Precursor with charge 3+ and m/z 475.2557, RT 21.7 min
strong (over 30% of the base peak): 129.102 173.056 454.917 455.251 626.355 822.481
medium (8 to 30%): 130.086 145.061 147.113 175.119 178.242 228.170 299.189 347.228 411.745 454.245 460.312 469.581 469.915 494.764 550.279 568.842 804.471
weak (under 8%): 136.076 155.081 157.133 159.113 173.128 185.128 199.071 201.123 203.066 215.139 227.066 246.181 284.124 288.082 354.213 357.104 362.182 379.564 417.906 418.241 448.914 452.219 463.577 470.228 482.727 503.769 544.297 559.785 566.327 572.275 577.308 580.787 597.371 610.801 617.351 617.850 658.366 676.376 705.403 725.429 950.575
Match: [Carbamyl]-EDSVKPGAHLTVK (0.90)
Mods: carbamylation on the N-terminus
Theoretical neutral mass: 1422.7467 Da
Mass error: -1.0 ppm
Share of listed intensity explained: 69%
Bonds covered: 10 of 12
Observed mass: 1422.745 Da
Residues the ladder does not order: S3-V4, G7-A8
Assigned peaks: 147.11 -> y1, 246.18 -> y2, 347.23 -> y3, 460.31 -> y4, 597.37 -> y5, 299.19 -> y5 2+, 725.43 -> y7, 822.48 -> y8, 411.75 -> y8 2+, 950.58 -> y9, 568.84 -> y11 2+, 379.56 -> y11 3+, 626.36 -> y12 2+, 417.91 -> y12 3+, 173.06 -> b1, 288.08 -> b2, 482.73 -> b9 2+, 129.10 -> y1-H2O, 130.09 -> y1-NH3, 228.17 -> y2-H2O, 354.21 -> y7-H2O 2+, 804.47 -> y8-H2O, 617.35 -> y12-H2O 2+, 357.10 -> b3-H2O, 580.79 -> b11-H2O 2+, 145.06 -> a1, 469.58 -> prec-NH3 3+, 155.08 -> int. PG, 173.13 -> int. TV-CO, 201.12 -> int. TV, 203.07 -> int. DS, 215.14 -> int. LT, 577.31 -> int. PGAHLT, 418.24 -> y12 3+ isotope, 469.92 -> prec-NH3 3+ isotope, 617.85 -> y12-H2O 2+ isotope

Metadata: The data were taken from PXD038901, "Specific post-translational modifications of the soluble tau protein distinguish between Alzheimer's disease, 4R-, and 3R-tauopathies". The biological material was derived from Homo sapiens. Sample conditions: material: post mortem brain cortex. Proteins were proteolysed with trypsin. Instrument used: Orbitrap Fusion Lumos. Fragmentation used: HCD.